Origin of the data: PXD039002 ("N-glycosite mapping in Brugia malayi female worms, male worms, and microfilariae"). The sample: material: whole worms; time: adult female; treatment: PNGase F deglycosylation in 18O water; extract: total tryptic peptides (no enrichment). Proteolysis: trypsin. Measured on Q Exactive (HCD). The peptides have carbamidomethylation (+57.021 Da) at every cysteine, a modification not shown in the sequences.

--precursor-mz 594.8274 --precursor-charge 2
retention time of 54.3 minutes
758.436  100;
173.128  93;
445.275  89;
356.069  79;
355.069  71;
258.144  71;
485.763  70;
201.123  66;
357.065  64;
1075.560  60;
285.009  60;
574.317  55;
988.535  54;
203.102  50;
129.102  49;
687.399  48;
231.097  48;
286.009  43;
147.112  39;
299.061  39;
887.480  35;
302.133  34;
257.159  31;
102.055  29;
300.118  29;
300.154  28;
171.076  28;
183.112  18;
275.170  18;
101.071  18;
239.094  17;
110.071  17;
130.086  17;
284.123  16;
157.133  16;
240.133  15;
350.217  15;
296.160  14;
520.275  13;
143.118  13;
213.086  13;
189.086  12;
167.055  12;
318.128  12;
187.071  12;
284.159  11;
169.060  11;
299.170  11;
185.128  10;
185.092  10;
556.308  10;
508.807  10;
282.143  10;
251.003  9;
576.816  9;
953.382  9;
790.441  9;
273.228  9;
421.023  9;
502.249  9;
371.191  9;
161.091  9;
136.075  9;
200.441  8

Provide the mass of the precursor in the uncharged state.
It comes to 1187.640 Da, via (m/z − 1.00728) × 2.

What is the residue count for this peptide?
It has 11 residues.

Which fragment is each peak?
147.11: y1 +K; 275.17: y2 +Q; 445.28: y4 +GL; 574.32: y5 +E; 687.40: y6 +I; 758.44: y7 +A; 887.48: y8 +E; 988.54: y9 +T; 1075.56: y10 +S; 201.12: b2 +IS; 502.25: b5 +TEA; 129.10: y1-H2O; 130.09: y1-NH3; 257.16: y2-H2O; 258.14: y2-NH3; 556.31: y5-H2O; 485.76: y9-H2O++; 183.11: b2-H2O; 284.16: b3-H2O; 173.13: a2; 157.13: internal-AI-CO; 161.09: internal-ST-CO; 169.06: internal-EG-H2O; 171.08: internal-ST-H2O; 185.13: internal-AI; 187.07: internal-EG; 189.09: internal-ST; 203.10: internal-TE-CO; 213.09: internal-TE-H2O; 231.10: internal-TE; 282.14: internal-IEG-H2O; 284.12: internal-TEA-H2O; 299.17: internal-GLQ; 300.12: internal-STE-H2O; 300.15: internal-IEG; 302.13: internal-TEA; 318.13: internal-STE; 371.19: internal-AIEG; 101.07: imm Q; 102.06: imm E

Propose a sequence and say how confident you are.
ISTEAIEGLQK
Match probability: 0.99